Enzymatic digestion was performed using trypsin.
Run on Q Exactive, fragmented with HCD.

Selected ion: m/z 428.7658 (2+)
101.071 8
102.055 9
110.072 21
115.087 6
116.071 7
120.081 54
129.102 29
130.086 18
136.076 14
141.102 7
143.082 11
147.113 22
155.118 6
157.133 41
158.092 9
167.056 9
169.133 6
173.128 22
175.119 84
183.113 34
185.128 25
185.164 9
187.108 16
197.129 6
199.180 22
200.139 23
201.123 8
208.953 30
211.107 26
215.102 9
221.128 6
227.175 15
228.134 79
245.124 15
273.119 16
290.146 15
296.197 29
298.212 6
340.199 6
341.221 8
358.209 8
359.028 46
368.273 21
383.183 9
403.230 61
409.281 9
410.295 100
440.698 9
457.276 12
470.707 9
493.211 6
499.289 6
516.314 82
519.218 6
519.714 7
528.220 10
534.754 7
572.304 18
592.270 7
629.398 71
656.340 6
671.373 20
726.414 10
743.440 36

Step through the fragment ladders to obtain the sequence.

The precursor, m/z 428.7658 with charge state 2+, has neutral mass 855.517 Da.

y ions: C-terminus first, starting mass water plus a proton (19.018):
y1 175.119: +156.101 = R
y2 290.146: +115.027 = D
y3 403.230: +113.084 = L/I
y4 516.314: +113.084 = L/I
y5 629.398: +113.084 = L/I
y6 743.440: +114.042 = N
From the last y ion to the intact peptide (MH+): 113.08 = L/I

b ions: N-terminus first, starting mass one proton (1.007):
b2 228.134: +227.127 = possibly A + R, or L/I + N, or Q + V (order not shown)
b3 341.221: +113.087 = L/I

The sequence assigned to this spectrum is LNILIDR, and its computed mass is 855.518 Da. The ladders do not distinguish L from I.

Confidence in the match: 0.99
Peaks accounted for:
175.119,y1
516.314,y4
228.134,b2
629.398,y5
403.230,y3
743.440,y6
211.107,b2-17
200.139,a2
273.119,y2-17
290.146,y2
726.414,y6-17
158.092,y1-17
341.221,b3
499.289,y4-17